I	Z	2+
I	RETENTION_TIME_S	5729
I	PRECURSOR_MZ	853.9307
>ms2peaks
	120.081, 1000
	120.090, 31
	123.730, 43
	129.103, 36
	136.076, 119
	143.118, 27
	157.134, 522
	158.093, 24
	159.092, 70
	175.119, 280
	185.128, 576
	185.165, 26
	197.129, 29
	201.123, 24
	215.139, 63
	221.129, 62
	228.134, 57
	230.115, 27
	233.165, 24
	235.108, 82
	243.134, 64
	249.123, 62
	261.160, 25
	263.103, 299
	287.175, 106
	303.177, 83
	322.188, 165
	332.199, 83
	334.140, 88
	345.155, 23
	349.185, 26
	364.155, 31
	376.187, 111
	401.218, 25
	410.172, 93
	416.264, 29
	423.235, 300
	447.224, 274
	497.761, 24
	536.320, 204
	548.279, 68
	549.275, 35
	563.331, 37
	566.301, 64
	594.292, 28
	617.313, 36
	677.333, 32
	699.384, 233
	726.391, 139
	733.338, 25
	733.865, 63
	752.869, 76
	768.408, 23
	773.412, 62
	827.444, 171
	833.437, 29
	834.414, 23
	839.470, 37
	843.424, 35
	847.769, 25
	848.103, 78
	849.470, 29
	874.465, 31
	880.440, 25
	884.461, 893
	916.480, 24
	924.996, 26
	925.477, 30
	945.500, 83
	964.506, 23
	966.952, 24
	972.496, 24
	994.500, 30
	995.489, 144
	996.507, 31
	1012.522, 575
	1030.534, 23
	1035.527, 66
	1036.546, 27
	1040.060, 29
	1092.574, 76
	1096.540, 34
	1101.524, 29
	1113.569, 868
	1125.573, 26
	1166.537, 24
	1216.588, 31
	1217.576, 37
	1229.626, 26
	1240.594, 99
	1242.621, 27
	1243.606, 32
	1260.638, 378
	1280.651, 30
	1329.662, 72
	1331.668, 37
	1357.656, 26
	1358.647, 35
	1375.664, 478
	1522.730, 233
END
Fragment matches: imm(F) 120.08, imm(Y) 136.08, a2 157.13, y1-NH3 158.09, y1 175.12, b2 185.13, LT-H2O internal 197.13, LT internal 215.14, FT-CO internal 221.13, TQ internal 230.12, LF-CO internal 233.17, FD-CO internal 235.11, FT internal 249.12, LF internal 261.16, FD internal 263.10, y2 322.19, b3 332.20, LFD internal 376.19, FDF internal 410.17, y3 423.24, b4 447.22, y8-H2O^2 497.76, y4 536.32, y9-H2O^2 548.28, a5 566.30, b5 594.29, b6-H2O 677.33, y5 699.38, y12-H2O^2 752.87, y6 827.44, y7 884.46, y8-NH3 995.49, y8 1012.52, y9-NH3 1096.54, y9 1113.57, y10-H2O 1242.62, y10-NH3 1243.61, y10 1260.64, y11-H2O 1357.66, y11-NH3 1358.65, y11 1375.66, y12 1522.73
Rank 1: ALFDFTQGQYLTFR
P(correct): 99%
PTMs: none
Formula: C81H115N19O22
Mass error: +0.3 ppm
Protein: Phenylacetate-CoA oxygenase/reductase, PaaK subunit (Pden_4806, A1BBH3)
Residues: 32-45
Protein's organism: Paracoccus denitrificans
Measured neutral mass: 1705.847 Da
Residues whose order the peaks leave open: A1-L2

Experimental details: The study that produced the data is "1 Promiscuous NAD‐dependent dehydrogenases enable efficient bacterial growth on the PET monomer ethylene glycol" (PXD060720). The material is from Paracoccus denitrificans SD1. The sample: material: cells. Cleaved with trypsin. Note that the data were acquired on Orbitrap Exploris 480 with HCD fragmentation.